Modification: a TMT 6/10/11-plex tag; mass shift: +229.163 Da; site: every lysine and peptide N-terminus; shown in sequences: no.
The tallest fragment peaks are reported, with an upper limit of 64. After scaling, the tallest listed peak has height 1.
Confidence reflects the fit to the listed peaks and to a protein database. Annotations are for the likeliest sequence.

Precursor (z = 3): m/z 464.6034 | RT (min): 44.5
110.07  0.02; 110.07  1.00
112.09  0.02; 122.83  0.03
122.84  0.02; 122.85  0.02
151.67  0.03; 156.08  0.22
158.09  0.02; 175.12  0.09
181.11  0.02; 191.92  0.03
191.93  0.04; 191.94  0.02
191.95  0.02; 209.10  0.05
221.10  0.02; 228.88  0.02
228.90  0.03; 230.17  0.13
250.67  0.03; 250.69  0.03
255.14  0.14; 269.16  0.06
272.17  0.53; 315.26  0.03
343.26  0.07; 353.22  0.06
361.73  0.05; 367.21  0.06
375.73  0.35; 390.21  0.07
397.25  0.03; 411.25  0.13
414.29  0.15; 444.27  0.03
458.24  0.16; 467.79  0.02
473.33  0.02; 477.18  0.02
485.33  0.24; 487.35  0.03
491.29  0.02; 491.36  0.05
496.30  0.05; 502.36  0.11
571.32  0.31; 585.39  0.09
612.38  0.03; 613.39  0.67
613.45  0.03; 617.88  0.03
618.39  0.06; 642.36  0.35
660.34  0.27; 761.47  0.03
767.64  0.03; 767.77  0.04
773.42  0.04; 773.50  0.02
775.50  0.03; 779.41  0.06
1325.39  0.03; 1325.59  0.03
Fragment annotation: y1 +R (175.12), y2 +P (272.17), y4 +GE (458.24), y5 +L (571.32), y6 +A (642.36), y7 +H (779.41), y7^2+ (390.21), b1 +L (343.26), b2 +A (414.29), b3 +A (485.33), b4 +Q (613.39), b5^2+ +H (375.73), b6^2+ +A (411.25), b7^2+ +L (467.79), b8^2+ +G (496.30), y1-NH3 (158.09), y2-NH3 (255.14), b5-NH3^2+ (367.21), a1 (315.26), a4 (585.39), HA-CO internal (181.11), HA internal (209.10), imm(H) (110.07), imm(R-NH3) (112.09), cleaved tag (230.17)
Candidate: LAAQHALGEPR, 99%
PTMs: only the fixed ones
Molecular formula: C58[13C]4H103N18[15N]O17
Mass error: -0.0 ppm
Explained intensity: 73%
Specificity: one end was not made by the enzyme
Order not shown by the fragments: none

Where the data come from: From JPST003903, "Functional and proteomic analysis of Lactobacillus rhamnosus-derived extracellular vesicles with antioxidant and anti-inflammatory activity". The sample is from Lacticaseibacillus rhamnosus. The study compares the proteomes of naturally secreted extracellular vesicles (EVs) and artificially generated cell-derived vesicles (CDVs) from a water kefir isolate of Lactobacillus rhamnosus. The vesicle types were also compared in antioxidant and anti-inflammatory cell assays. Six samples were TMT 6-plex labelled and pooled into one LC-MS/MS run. The proteins were cleaved with trypsin. Fragmentation by HCD.